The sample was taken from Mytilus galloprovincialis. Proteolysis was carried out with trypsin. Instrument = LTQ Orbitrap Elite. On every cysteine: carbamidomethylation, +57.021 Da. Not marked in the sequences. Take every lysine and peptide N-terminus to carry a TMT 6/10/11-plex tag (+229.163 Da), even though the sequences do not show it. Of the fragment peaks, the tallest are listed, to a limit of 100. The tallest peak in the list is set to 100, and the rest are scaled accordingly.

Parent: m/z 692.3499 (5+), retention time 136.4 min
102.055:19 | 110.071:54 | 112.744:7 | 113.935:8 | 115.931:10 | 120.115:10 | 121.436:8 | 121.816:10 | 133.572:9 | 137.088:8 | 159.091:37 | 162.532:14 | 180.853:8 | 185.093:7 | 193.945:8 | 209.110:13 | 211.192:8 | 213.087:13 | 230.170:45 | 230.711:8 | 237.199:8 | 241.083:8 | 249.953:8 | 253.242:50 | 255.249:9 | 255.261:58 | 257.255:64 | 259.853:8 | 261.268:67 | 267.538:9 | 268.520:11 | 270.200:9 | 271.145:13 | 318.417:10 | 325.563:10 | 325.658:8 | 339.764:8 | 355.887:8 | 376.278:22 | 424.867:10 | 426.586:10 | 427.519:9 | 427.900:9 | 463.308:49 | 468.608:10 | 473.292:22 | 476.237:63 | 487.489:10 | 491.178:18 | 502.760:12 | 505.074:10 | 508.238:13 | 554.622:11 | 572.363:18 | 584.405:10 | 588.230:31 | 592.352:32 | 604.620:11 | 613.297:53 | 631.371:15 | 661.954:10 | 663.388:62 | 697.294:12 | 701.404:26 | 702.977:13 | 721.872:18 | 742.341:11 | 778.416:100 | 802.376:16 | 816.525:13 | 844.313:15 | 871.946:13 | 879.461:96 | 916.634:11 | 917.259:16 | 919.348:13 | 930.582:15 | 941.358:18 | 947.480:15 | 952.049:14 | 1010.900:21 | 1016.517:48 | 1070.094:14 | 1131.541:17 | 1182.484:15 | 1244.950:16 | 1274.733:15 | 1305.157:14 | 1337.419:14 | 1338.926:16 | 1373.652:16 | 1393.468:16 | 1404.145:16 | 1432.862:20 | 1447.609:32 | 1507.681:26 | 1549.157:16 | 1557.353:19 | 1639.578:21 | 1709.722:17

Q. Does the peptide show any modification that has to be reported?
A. The answer is no.

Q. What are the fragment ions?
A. y1 +K at 376.278, y2 +S at 463.308, y3 +E at 592.352, y4 +A at 663.388, y5 +D at 778.416, y6 +T at 879.461, y7 +H at 1016.517, y8 +D at 1131.541, y12++ at 802.376, b2 +MD at 476.237, b3 +H at 613.297, b4 +E at 742.341, b8++ at 721.872, int(PDYD) at 491.178, int(VKD) at 572.363, int(PPDYD) at 588.230, int(EVKD) at 701.404, imm(E) at 102.055, imm(H) at 110.071, imm(W) at 159.091, tag ion at 230.170

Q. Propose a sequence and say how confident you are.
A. {"MDHEEVKDWIIPPDYDHTDAESK": "99%"}

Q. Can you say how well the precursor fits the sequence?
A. Compared with the calculated m/z (692.3496), the error amounts to +0.4 ppm.

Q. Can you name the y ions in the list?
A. y1, y2, y3, y4, y5, y6, y7, y8 and y12.

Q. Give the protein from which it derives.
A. Reticulocalbin-3 (MGAL_10B092212B, A0A8B6GTM1), residues 254 to 276.